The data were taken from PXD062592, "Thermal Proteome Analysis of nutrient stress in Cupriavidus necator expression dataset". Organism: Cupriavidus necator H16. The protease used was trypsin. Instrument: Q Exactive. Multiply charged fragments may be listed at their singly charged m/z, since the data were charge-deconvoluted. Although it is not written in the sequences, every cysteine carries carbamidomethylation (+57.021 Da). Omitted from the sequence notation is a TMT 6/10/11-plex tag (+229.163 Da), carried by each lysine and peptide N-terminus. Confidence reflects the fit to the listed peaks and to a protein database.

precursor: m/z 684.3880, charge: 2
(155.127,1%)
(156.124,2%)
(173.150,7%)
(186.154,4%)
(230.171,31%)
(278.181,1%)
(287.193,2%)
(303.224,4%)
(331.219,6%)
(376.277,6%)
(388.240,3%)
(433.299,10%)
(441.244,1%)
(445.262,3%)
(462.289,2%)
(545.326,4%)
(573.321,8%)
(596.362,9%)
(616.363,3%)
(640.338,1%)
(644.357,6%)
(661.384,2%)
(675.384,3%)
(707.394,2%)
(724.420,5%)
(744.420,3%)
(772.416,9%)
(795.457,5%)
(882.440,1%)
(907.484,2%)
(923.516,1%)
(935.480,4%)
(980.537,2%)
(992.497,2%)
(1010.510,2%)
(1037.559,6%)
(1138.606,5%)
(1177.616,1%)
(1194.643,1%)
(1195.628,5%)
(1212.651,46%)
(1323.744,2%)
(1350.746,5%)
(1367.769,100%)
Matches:
* TGGQAQYGK [99%]
Molecular formula: C54[13C]8H100N14[15N]2O18; Theoretical neutral mass: 1366.7611 Da; Precursor mass error: +0.3 ppm; Taxon: Cupriavidus necator; Termini: one end was not made by the enzyme; Residues whose order the peaks leave open: none
Fragment ions:
intact tag: 230.171
a1: 303.224
b1: 331.219
y1: 376.277
b2: 388.240
y2: 433.299
b3: 445.262
a4: 545.326
b4: 573.321
y3: 596.362
a5: 616.363
b5: 644.357
precursor-H2O²⁺: 675.384
y4-NH3: 707.394
y4: 724.420
a6: 744.420
b6: 772.416
y5: 795.457
a7: 907.484
y6: 923.516
b7: 935.480
y7: 980.537
b8: 992.497
y8: 1037.559
precursor: 1367.769